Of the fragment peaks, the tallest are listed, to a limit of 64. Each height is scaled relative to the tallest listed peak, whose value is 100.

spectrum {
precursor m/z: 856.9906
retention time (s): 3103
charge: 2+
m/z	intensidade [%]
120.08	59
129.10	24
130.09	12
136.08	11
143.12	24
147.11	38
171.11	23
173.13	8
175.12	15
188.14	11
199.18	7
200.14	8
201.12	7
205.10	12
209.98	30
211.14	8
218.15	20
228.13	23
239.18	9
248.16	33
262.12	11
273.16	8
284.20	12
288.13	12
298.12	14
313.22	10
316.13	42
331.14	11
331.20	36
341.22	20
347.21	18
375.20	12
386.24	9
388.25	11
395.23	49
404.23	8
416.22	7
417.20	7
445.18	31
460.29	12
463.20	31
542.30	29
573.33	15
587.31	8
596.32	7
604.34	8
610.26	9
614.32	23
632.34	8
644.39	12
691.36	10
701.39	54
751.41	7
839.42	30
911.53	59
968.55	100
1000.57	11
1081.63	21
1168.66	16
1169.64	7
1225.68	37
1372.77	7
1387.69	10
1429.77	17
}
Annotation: 147.11 = y1 +K; 218.15 = y2 +A; 388.25 = y4 +AV; 573.33 = y6 +GQ; 701.39 = y8 +GA; 911.53 = y10 +PI; 968.55 = y11 +G; 1081.63 = y12 +L; 1168.66 = y13 +S; 1225.68 = y14 +G; 1372.77 = y15 +F; 1429.77 = y16 +G; 171.11 = b2 +GI; 284.20 = b3 +I; 341.22 = b4 +G; 632.34 = b7 +FGS; 129.10 = y1-18; 130.09 = y1-17; 200.14 = y2-18; 201.12 = y2-17; 604.34 = y14-18^2+; 614.32 = b7-18; 143.12 = a2; 313.22 = a4; 205.10 = GF internal; 211.14 = PI internal; 262.12 = GFG internal; 375.20 = IGFG internal; 120.08 = Imm-F
Candidate peptides:
  GIIGFGSLGPIGAGQAVAK (confidence 0.99)
Mods: none
Chemical formula: C78H129N21O22
Precursor mass error: +2.7 ppm
Explained intensity: 54%
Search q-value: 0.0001
Precursor neutral mass: 1711.967 Da
Order not shown by the fragments: G1-I2, P10-I11, G12-A13, G14-Q15, A16-V17

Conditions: Peptides were generated by digestion with trypsin. MS instrument: Q Exactive HF.